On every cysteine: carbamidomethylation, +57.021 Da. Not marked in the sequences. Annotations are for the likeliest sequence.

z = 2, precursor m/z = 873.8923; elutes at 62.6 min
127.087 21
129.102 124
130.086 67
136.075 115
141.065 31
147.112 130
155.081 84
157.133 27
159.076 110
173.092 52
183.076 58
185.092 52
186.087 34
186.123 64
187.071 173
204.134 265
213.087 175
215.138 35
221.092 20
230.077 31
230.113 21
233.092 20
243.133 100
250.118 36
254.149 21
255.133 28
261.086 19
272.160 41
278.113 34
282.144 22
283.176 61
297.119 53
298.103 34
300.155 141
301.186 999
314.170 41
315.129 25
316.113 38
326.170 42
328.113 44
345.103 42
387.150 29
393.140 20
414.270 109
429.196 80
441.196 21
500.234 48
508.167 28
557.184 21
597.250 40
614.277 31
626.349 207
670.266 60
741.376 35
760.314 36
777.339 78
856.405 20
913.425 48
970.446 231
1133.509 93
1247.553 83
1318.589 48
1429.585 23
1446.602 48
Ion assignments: 147.112: y1 +K; 204.134: y2 +G; 301.186: y3 +P; 414.270: y4 +L; 626.349: y6 +PD; 741.376: y7 +D; 856.405: y8 +D; 913.425: y9 +G; 970.446: y10 +G; 1133.509: y11 +Y; 1247.553: y12 +N; 1318.589: y13 +A; 187.071: b2 +DA; 300.155: b3 +I; 429.196: b4 +E; 500.234: b5 +A; 614.277: b6 +N; 777.339: b7 +Y; 1446.602: b14; 129.102: y1-H2O; 130.086: y1-NH3; 186.123: y2-H2O; 283.176: y3-H2O; 282.144: b3-H2O; 597.250: b6-NH3; 760.314: b7-NH3; 1429.585: b14-NH3; 159.076: a2; 272.160: a3; 127.087: internal-PG-CO; 155.081: internal-PG; 185.092: internal-DP-CO; 186.087: internal-AN; 213.087: internal-DP; 215.138: internal-IE-CO; 221.092: internal-YG; 230.077: internal-GGD; 243.133: internal-IE; 250.118: internal-NY-CO; 278.113: internal-NY; 297.119: internal-EAN-H2O; 314.170: internal-AIE; 315.129: internal-EAN; 326.170: internal-PDL; 328.113: internal-DDP; 345.103: internal-GGDD; 393.140: internal-YGGD; 441.196: internal-DPDL; 136.075: Y immonium
Top hit: DAIEANYGGDDPDLPGK
Certainty: 99%
Molecular formula: C74H111N19O30
Calculated monoisotopic mass: 1745.7744 Da
Mass error: -2.5 ppm
Share of listed intensity explained: 90%
Cleavages seen: 14 of 16
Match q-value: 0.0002
Order taken from the database: D1-A2, P12-D13

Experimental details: The specimen is from Brugia malayi. Recorded for this sample: material: microfilariae; time: microfilariae; treatment: PNGase F deglycosylation in 18O water; extract: total tryptic peptides (no enrichment). Digestion: trypsin. The instrument was Q Exactive, and the fragmentation method was HCD.